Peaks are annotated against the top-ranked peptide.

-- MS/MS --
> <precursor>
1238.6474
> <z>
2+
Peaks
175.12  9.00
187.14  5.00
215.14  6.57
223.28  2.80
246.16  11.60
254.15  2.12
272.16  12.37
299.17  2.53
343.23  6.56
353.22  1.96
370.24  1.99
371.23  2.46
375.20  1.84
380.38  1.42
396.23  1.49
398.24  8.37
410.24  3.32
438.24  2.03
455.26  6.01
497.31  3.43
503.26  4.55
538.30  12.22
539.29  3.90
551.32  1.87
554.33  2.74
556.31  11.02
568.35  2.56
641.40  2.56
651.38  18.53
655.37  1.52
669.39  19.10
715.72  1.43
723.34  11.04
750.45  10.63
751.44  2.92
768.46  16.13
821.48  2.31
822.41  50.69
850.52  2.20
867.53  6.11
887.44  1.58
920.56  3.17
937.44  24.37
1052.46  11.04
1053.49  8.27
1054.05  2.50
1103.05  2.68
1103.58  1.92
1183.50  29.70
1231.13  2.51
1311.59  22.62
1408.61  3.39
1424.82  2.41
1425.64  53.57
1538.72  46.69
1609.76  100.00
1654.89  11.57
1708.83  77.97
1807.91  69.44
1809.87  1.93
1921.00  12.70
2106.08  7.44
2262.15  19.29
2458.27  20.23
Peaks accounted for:
175.12	y1
246.16	y2
375.20	y3
503.26	y4
723.34	y6
822.41	y7
937.44	y8
1052.46	y9
1183.50	y10
1311.59	y11
1425.64	y12
1538.72	y13
1609.76	y14
1708.83	y15
1807.91	y16
1921.00	y17
2106.08	y19
2262.15	y21
215.14	b2
272.16	b3
371.23	b4
556.31	b6
669.39	b7
768.46	b8
867.53	b9
1424.82	b14
1654.89	b16
1408.61	y12-NH3
254.15	b3-H2O
353.22	b4-H2O
410.24	b5-H2O
538.30	b6-H2O
539.29	b6-NH3
651.38	b7-H2O
750.45	b8-H2O
751.44	b8-NH3
920.56	b10-H2O
187.14	a2
343.23	a4
641.40	a7
299.17	GQI internal
398.24	VGQI internal
Sequence: TLGVGQIVVALNKMDDVGYQEAR (prob. 99%)
Modifications: none | Formula: C107H178N30O35S | Mass error: +0.4 ppm | Share of listed intensity explained: 91% | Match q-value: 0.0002 | Source protein: Elongation factor 1-alpha (ef1a, A0A060HQ54) | Residues: 144-166 | Organism: Nitrososphaera viennensis | Measured neutral mass: 2475.280 Da | Stretches of unproven order: T1-L2, G5-Q6, G18-Y19

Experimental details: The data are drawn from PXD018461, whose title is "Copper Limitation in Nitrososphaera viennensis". The sample analysed here came from Nitrososphaera viennensis EN76. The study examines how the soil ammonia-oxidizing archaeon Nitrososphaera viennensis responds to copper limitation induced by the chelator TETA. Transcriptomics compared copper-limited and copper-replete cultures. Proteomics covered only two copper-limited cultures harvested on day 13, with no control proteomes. Recorded for this sample: strain: EN76; material: cells; treatment: copper limitation (TETA chelator); time: 13 days; extract: TRIzol protein extract. The proteins were cleaved with trypsin. The mass spectrometer used for acquisition was Q Exactive Plus. Charge deconvolution was applied to those fragments whose charge was readable.